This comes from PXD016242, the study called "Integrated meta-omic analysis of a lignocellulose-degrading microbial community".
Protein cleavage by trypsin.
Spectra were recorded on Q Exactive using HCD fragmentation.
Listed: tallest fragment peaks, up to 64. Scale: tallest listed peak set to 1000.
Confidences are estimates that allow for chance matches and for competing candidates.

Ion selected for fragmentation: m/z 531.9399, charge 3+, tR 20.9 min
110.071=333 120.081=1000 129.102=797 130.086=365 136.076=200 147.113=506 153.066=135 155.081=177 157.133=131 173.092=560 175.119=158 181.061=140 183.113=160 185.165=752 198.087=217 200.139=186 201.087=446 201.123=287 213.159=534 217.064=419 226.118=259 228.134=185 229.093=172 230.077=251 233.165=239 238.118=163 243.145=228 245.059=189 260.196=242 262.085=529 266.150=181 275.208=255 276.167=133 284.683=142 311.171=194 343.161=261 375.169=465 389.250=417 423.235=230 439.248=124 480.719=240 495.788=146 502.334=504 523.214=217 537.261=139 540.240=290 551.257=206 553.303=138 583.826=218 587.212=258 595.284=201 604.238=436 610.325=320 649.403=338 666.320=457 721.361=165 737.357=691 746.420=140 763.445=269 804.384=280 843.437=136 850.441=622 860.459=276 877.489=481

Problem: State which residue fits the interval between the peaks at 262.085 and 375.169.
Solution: The residue matching the gap of 113.084 is leucine or isoleucine (L/I), residue mass 113.084.

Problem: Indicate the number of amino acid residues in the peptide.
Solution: It has 13 residues.

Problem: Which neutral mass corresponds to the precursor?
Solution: The neutral mass is 1592.798 Da, from (m/z − 1.00728) × 3.

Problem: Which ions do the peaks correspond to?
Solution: 147.113 (y1 +K) | 275.208 (y2 +K) | 389.250 (y3 +N) | 502.334 (y4 +L) | 649.403 (y5 +F) | 763.445 (y6 +N) | 877.489 (y7 +N) | 439.248 (y7++) | 495.788 (y8++ +I) | 553.303 (y9++ +D) | 610.325 (y10++ +N) | 262.085 (b2 +M(+15.99)N) | 375.169 (b3 +I) | 604.238 (b5 +ND) | 129.102 (y1-H2O) | 130.086 (y1-NH3) | 746.420 (y6-NH3) | 860.459 (y7-NH3) | 198.087 (b2-CH4SO) | 245.059 (b2-NH3) | 311.171 (b3-CH4SO) | 540.240 (b5-CH4SO) | 587.212 (b5-NH3) | 343.161 (internal-IND) | 120.081 (imm. F)

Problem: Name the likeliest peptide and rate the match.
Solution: M(+15.99)NINDINNFLNKK (0.99)

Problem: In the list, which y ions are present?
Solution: y1, y2, y3, y4, y5, y6, y7, y8, y9 and y10.

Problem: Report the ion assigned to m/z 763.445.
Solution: That peak, m/z 763.445, is y6: the last 6 residues (NFLNKK), charge 1+.